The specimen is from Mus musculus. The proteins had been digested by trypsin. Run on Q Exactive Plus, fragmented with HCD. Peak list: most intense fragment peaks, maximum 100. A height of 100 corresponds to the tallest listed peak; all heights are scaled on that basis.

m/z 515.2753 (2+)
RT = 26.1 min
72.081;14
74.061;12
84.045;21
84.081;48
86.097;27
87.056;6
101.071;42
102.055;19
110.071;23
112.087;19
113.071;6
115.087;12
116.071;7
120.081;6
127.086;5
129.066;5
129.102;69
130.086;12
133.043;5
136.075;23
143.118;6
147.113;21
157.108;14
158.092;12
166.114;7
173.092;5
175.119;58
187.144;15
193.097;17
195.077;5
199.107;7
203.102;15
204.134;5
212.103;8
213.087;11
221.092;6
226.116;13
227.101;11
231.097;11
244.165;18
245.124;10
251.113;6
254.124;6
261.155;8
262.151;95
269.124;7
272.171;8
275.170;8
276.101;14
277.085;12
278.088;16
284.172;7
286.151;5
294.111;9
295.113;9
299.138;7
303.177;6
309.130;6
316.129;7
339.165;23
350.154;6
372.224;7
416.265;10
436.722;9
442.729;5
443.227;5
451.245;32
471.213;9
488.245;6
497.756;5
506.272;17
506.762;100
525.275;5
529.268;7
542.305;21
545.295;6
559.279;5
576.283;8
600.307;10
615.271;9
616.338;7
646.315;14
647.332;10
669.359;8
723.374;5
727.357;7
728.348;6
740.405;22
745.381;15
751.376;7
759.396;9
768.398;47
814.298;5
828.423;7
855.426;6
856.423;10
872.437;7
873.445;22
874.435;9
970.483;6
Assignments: y1 175.119, y2 262.151, y4 488.245, y5 559.279, y6 646.315, y7 759.396, y8 873.445, b5 542.305, b7 768.398, b8 855.426, y1-18 157.108, y1-17 158.092, y2-17 245.124, y8-17 856.423, b2-17 254.124, b5-17 525.275, b7-17 751.376, a7 740.405, precursor-18^2 506.272, precursor-17^2 506.762, imm(E-18) 84.045, imm(L/I) 86.097, imm(N) 87.056, imm(E) 102.055, imm(R-17) 112.087
Sequences that fit:
- RNISAPESR: confident
PTMs: none
Monoisotopic mass: 1028.5363 Da
Intensity explained: 41%
Bonds covered: 7 of 8
From protein: Large ribosomal subunit protein mL44 (Mrpl44, Q9CY73)
Taxon: Mus musculus
Observed mass: 1028.536 Da
Order not fixed by the main ion series: P6-E7